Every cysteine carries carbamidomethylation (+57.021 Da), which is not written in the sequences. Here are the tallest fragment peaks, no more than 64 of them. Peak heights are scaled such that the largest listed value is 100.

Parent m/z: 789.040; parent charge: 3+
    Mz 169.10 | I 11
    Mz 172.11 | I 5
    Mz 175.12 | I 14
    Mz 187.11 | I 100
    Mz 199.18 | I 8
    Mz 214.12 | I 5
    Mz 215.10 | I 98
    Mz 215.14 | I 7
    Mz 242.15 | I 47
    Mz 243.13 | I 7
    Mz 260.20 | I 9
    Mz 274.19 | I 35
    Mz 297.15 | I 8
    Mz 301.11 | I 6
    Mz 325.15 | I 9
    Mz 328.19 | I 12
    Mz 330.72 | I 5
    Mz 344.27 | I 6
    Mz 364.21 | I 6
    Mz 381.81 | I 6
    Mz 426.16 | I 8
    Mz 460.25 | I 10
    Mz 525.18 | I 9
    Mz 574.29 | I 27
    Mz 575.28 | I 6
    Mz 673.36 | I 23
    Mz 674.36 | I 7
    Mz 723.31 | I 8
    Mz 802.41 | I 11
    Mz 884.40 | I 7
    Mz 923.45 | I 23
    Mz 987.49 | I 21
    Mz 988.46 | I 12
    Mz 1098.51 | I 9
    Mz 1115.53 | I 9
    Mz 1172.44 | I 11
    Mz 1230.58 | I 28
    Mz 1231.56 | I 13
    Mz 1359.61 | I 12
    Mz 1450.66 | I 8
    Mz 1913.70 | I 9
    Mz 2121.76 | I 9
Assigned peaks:
y1	175.12
a2	187.11
int. VN	214.12
b2	215.10
int. LQ	242.15
y2	274.19
int. DQG	301.11
b3	328.19
y4	460.25
y5	574.29
y6	673.36
y7	802.41
y16^2	884.40
y9	987.49
y10-NH3	1098.51
y10	1115.53
y11	1230.58
y12	1359.61
ID: DVLQAAAAEHQ[+0.9840]DQGQEVNGEVR
Estimated probability: 75%
Lower-ranked matches: DVLQAAAAEHQDQ[+0.9840]GQEVNGEVR (confidence 15%)
The doubt is over which residue is modified.
Protein match: Golgin subfamily A member 3 (GOLGA3, Q08378)

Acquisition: This one is from Homo sapiens. Experimental condition: material: eutopic endometrial stromal cells; clinical group: control (no endometriosis); method: SILAC spike-in standard, Q Exactive LC-MS/MS. Digestion protease: trypsin. Dissociation method: HCD.